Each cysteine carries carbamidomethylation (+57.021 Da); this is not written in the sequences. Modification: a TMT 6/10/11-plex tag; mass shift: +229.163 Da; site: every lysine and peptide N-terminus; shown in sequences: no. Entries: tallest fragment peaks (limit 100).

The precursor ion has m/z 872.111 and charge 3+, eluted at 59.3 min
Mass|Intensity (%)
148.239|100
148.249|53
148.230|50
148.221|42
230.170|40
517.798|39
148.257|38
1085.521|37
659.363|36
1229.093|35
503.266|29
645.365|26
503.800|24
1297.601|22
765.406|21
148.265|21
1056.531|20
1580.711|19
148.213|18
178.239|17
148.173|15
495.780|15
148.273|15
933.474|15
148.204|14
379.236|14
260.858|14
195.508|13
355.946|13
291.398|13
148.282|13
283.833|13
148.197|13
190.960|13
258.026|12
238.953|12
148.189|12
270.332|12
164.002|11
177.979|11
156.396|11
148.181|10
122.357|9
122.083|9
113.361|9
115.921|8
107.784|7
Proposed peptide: ASDSSKPWPDATTYTAGSASR 60%; or other 40%
Peak labels: y11 = 1085.52; y13 = 1297.60; y18++ = 1056.53; b3 = 503.27; b6++ = 517.80; b8++ = 659.36; b10++ = 765.41; tag ion = 230.17

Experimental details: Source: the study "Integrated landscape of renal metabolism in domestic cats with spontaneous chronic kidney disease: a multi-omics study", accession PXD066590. The sample derives from Felis catus. Sample conditions: material: kidney medulla. The digest was prepared with trypsin. Source instrument: Orbitrap Fusion Lumos.